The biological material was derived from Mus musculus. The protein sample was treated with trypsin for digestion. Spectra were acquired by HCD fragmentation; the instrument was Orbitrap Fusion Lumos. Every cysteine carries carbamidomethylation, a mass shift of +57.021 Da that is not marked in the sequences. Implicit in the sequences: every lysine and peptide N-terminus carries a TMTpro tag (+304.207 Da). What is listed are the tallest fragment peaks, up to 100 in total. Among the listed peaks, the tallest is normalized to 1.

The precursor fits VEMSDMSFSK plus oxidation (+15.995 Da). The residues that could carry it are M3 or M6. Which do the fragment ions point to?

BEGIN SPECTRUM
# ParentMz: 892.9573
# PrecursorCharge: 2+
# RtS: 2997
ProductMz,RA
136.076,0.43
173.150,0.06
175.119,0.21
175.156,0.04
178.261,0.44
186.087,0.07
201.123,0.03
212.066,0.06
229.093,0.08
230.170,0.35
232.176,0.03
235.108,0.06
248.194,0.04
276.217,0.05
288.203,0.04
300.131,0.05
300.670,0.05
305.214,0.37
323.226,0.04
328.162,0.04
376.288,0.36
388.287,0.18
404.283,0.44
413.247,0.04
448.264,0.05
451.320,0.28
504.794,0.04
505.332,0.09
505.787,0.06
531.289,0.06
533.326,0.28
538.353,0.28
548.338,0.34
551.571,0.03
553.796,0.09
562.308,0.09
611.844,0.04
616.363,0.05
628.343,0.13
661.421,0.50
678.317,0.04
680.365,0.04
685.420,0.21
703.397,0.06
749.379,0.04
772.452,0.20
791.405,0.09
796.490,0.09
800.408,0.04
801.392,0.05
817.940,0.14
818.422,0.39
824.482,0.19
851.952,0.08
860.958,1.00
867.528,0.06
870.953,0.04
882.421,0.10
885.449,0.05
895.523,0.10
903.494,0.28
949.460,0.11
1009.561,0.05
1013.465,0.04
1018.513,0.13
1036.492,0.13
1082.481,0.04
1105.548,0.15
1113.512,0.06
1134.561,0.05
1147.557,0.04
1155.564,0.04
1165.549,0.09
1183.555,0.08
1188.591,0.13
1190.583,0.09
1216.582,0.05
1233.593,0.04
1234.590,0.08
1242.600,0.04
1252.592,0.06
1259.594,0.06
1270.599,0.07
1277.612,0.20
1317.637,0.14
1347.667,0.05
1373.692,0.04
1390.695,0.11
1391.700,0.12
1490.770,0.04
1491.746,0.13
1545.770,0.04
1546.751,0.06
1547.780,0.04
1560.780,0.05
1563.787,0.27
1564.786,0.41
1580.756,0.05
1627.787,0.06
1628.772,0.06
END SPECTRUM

Putting the modification on M3 matches y5 at 903.494, y6 at 1018.513 and y7 at 1105.548; putting it on M6 does not. Modification site M3, peptide VEM(ox)SDMSFSK.

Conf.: 99%
Annotated peaks:
* 860.958 = p-CH4SO++
* 404.283 = b1
* 818.422 = b5-CH4SO
* 305.214 = cleaved tag
* 376.288 = a1
* 903.494 = y5
* 533.326 = b2
* 451.320 = y1
* 538.353 = y2
* 685.420 = y3
* 772.452 = y4
* 1105.548 = y7
* 1317.637 = y9-CH4SO
* 1188.591 = y8-CH4SO
* 1036.492 = b7-CH4SO
* 1018.513 = y6
* 949.460 = b6-CH4SO
* 882.421 = b5
* 505.332 = a2
* 1270.599 = b9-CH4SO
* 1252.592 = y8
* 703.397 = b4-CH4SO
* 616.363 = b3-CH4SO
* 680.365 = b3
* 1013.465 = b6
* 1082.481 = b7-H2O
* 749.379 = b4-H2O